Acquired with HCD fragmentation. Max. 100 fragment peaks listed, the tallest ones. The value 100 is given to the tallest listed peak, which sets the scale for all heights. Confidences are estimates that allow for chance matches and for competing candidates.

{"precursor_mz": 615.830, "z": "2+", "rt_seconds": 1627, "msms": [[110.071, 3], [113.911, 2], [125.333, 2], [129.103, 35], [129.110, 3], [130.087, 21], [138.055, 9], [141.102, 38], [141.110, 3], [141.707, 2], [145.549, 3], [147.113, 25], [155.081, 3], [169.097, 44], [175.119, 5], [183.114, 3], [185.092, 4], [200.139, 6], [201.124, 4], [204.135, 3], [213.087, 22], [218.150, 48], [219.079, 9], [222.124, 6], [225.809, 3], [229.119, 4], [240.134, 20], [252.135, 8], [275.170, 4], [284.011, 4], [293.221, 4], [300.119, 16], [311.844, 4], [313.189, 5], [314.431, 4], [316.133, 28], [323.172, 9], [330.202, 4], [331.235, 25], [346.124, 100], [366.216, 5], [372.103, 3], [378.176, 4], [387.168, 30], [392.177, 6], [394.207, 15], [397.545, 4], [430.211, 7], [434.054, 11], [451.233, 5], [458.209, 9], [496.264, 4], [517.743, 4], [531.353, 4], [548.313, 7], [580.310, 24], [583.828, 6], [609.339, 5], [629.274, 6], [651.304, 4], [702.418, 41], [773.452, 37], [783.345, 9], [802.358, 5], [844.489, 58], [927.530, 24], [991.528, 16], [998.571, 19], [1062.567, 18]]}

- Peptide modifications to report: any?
  Yes, modified as follows: oxidation on M4.

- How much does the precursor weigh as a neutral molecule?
  First m/z − 1.00728, then × 2: 1229.645 Da.

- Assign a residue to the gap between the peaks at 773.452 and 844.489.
  That is a gap of 71.037, so it matches alanine (A) (residue mass 71.037).

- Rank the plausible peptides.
  1. APAM(+15.99)AAGNTVIAK [99%]

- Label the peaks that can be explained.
  844.489 -> y9; 218.150 -> y2; 169.097 -> b2; 702.418 -> y7; 141.102 -> a2; 773.452 -> y8; 129.103 -> y1-H2O; 387.168 -> b4; 316.133 -> int(PAM(+15.99)); 331.235 -> y3; 147.113 -> y1; 580.310 -> y12++; 927.530 -> y10-CH4SO; 130.087 -> y1-NH3; 240.134 -> b3; 998.571 -> y11-CH4SO; 1062.567 -> y11; 991.528 -> y10; 394.207 -> b5-CH4SO; 323.172 -> b4-CH4SO; 458.209 -> b5; 783.345 -> b9-H2O; 219.079 -> int(AM(+15.99)); 548.313 -> y12-CH4SO++; 430.211 -> a5; 222.124 -> b3-H2O; 583.828 -> parent-CH4SO++; 200.139 -> y2-H2O; 531.353 -> y5; 496.264 -> y10++; 201.124 -> y2-NH3

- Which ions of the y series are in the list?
  y1, y2, y3, y5, y7, y8, y9, y10, y11 and y12.